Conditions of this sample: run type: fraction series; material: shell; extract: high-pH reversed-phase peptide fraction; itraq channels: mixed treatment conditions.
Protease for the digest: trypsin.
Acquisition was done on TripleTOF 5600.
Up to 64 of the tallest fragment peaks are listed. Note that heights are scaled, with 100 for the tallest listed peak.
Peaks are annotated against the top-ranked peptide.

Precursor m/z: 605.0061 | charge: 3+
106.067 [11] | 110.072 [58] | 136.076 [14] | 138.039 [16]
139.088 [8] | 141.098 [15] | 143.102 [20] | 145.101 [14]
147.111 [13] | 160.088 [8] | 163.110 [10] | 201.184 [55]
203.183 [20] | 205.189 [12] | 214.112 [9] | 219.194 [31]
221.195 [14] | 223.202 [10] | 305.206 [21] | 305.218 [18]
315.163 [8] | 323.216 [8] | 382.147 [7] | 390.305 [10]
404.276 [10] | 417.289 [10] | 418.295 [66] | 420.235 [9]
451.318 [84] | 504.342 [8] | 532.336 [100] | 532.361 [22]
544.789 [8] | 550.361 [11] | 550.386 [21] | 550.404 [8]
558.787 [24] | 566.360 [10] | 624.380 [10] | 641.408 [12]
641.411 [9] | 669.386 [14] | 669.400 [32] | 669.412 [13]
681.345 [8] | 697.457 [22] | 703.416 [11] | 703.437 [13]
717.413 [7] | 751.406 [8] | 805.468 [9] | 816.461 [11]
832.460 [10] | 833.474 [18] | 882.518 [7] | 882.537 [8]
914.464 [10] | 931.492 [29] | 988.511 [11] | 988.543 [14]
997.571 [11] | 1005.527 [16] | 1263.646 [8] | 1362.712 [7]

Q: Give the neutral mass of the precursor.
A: Using (m/z − 1.00728) × 3, the mass is 1811.996 Da.

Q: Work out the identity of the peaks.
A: 451.318 y1, 550.386 y2, 697.457 y3, 882.537 y5, 997.571 y6, 418.295 b1, 532.336 b2, 669.400 b3, 816.461 b4, 931.492 b5, 988.511 b6, 558.787 b7^2, 1263.646 b8, 1362.712 b9, 914.464 b5-NH3, 390.305 a1, 504.342 a2, 641.408 a3, 110.072 imm. H

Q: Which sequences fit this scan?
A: (itraq8)-LNHFDGQFVK(itraq8) (99%)

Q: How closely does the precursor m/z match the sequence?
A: The m/z calculates to 605.0121, so the error is -9.9 ppm.